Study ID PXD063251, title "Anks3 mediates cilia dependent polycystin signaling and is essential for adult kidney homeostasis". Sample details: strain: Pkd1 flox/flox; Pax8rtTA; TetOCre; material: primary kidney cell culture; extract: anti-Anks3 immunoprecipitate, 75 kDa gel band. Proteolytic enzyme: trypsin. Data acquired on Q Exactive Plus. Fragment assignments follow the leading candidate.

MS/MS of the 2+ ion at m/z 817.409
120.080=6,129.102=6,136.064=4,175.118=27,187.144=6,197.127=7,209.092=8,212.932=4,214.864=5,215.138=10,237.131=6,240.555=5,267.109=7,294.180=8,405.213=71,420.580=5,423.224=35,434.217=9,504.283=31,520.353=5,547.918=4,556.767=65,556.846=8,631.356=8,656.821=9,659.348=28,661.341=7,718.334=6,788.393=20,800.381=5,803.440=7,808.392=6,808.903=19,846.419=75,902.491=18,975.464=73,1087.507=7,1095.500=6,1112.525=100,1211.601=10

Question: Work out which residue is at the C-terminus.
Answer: Arginine, symbol R.

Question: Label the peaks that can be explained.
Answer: 175.118 -> y1, 434.217 -> y3, 661.341 -> y5, 846.419 -> y7, 975.464 -> y8, 1112.525 -> y9, 556.767 -> y9 2+, 1211.601 -> y10, 656.821 -> y11 2+, 209.092 -> b2, 423.224 -> b4, 659.348 -> b6, 788.393 -> b7, 1087.507 -> b10, 1095.500 -> y9-NH3, 405.213 -> b4-H2O, 504.283 -> b5-H2O, 294.180 -> a3, 631.356 -> a6, 808.392 -> precursor-H2O 2+, 808.903 -> precursor-NH3 2+, 187.144 -> internal IT-CO, 197.127 -> internal IT-H2O, 215.138 -> internal IT, 267.109 -> internal HE

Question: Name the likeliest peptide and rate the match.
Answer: [-17.0265]-QPITVHEGQNIC[+57.0215]VR, probability 99%

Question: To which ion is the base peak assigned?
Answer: Peak at m/z 1112.525, assigned y9: the last 9 residues (HEGQNICVR), charge 1+.

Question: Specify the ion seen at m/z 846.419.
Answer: The ion observed at m/z 846.419 is y7. It represents the last 7 residues (GQNICVR), charge 1+.